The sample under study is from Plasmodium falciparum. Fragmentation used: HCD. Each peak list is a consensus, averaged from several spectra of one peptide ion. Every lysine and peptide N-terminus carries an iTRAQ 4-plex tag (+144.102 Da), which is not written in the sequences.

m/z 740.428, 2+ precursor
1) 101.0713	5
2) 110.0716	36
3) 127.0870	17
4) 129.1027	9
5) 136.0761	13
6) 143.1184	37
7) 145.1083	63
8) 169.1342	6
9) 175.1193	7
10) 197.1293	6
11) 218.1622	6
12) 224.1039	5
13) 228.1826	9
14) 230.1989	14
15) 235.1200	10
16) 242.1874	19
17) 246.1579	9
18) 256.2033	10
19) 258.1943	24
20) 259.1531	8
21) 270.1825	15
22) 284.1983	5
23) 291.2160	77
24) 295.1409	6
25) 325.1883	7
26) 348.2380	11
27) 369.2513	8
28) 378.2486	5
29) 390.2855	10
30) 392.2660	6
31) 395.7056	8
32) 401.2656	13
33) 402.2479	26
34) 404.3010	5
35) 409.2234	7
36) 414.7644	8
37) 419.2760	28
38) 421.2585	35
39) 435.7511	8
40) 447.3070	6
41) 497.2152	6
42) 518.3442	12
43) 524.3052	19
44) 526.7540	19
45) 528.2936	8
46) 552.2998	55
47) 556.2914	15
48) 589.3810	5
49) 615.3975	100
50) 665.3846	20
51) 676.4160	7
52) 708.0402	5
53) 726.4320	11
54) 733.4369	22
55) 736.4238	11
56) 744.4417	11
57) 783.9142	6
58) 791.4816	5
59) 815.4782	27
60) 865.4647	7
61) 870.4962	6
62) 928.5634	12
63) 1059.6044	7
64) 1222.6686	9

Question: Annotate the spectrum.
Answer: 291.2160 y(1) +K | 419.2760 y(2) +Q | 518.3442 y(3) +V | 615.3975 y(4) +P | 744.4417 y(5) +E | 815.4782 y(6) +A | 928.5634 y(7) +I | 1059.6044 y(8) +M | 1222.6686 y(9) +Y | 258.1943 b(1) +I | 421.2585 b(2) +Y | 552.2998 b(3) +M | 665.3846 b(4) +I | 736.4238 b(5) +A | 865.4647 b(6) +E | 401.2656 y(2)-H2O | 402.2479 y(2)-NH3 | 726.4320 y(5)-H2O | 230.1989 a(1) | 524.3052 a(3) | 169.1342 int. PV-CO | 197.1293 int. PV | 325.1883 int. PVQ | 101.0713 immonium Q | 136.0761 immonium Y | 145.1083 cleaved tag

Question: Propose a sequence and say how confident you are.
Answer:
- IYMIAEPVQK (prob. 99%)

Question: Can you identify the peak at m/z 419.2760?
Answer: At m/z 419.2760: y(2), corresponding to the last 2 residues (QK), charge 1+.

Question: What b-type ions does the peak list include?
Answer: b1, b2, b3, b4, b5 and b6.

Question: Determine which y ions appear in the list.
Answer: y1, y2, y3, y4, y5, y6, y7, y8 and y9.